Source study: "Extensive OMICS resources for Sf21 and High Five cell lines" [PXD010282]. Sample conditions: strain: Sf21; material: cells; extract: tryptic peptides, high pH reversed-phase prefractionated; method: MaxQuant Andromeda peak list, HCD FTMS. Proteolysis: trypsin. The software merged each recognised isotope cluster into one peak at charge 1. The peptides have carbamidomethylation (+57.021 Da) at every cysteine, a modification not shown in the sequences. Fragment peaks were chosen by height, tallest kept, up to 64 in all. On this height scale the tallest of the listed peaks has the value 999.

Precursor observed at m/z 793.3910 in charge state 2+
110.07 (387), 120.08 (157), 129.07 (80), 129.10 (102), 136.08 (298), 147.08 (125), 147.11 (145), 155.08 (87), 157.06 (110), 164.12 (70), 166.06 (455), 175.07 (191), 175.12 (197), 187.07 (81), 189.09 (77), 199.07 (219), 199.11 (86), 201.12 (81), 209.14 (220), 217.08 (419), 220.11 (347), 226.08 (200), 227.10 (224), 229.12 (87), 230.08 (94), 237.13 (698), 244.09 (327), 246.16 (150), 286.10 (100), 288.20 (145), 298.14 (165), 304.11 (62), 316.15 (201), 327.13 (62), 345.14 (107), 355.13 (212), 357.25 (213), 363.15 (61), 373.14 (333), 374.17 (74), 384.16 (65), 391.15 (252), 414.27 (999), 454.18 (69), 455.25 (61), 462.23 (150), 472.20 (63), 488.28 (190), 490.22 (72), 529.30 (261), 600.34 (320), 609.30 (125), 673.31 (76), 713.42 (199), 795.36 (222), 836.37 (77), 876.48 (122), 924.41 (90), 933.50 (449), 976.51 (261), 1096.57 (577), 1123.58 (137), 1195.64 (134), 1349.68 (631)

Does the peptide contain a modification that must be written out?
None.

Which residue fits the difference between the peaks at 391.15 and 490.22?
Observed 99.07, residue mass 99.07, matched to valine (V).

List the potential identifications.
SSSEVYGYIADGPLK, 0.99

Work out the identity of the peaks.
129.10 [y1-H2O]; 136.08 [immonium Y]; 147.08 [a2]; 147.11 [y1]; 157.06 [b2-H2O]; 175.07 [b2]; 244.09 [b3-H2O]; 286.10 [internal SSE-H2O]; 298.14 [internal SEV-H2O]; 304.11 [internal SSE]; 316.15 [internal SEV]; 357.25 [y3]; 363.15 [a4]; 373.14 [b4-H2O]; 384.16 [internal YGY]; 391.15 [b4]; 414.27 [y4]; 472.20 [b5-H2O]; 490.22 [b5]; 529.30 [y5]; 600.34 [y6]; 713.42 [y7]; 876.48 [y8]; 933.50 [y9]; 1096.57 [y10]; 1195.64 [y11]

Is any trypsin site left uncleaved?
Count: 0.

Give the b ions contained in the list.
b2, b4 and b5.

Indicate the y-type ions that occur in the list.
y1, y3, y4, y5, y6, y7, y8, y9, y10 and y11.

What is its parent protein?
Probable glycerol kinase (LOC118262039, A0A9R0CTN7, Spodoptera frugiperda), residues 236 to 250.